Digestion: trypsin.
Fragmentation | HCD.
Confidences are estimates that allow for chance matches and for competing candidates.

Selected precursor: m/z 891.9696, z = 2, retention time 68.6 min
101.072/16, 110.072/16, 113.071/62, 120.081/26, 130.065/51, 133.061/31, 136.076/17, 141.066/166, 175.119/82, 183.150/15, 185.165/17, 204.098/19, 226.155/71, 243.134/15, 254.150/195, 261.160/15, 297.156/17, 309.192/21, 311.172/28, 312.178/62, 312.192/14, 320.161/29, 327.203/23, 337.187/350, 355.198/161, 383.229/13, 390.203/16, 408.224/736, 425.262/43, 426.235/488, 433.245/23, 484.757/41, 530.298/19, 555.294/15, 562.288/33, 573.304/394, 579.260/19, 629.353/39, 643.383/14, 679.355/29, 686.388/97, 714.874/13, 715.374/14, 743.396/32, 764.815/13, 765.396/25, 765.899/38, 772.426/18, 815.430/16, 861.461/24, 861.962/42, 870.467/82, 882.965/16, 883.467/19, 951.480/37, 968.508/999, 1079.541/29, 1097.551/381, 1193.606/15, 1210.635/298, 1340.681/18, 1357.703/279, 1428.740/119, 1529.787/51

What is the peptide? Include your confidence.
- [+43.0058]-PLTAFLEPQNGFLHR (99%)

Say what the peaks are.
175.119 -> y1 | 312.178 -> y2 | 425.262 -> y3 | 629.353 -> y5 | 743.396 -> y6 | 968.508 -> y8 | 484.757 -> y8 2+ | 1097.551 -> y9 | 1210.635 -> y10 | 1357.703 -> y11 | 679.355 -> y11 2+ | 1428.740 -> y12 | 714.874 -> y12 2+ | 1529.787 -> y13 | 765.396 -> y13 2+ | 141.066 -> b1 | 254.150 -> b2 | 355.198 -> b3 | 426.235 -> b4 | 573.304 -> b5 | 686.388 -> b6 | 815.430 -> b7 | 951.480 -> y8-NH3 | 1079.541 -> y9-H2O | 337.187 -> b3-H2O | 408.224 -> b4-H2O | 555.294 -> b5-H2O | 1193.606 -> b11-H2O | 113.071 -> a1 | 226.155 -> a2 | 327.203 -> a3 | 882.965 -> precursor-H2O 2+ | 243.134 -> internal LE | 261.160 -> internal FL | 320.161 -> internal TAF | 390.203 -> internal FLE | 433.245 -> internal LTAF | 101.072 -> immonium Q | 110.072 -> immonium H | 120.081 -> immonium F | 715.374 -> y12 2+ M+1 | 765.899 -> y13 2+ M+1 | 883.467 -> precursor-H2O 2+ M+1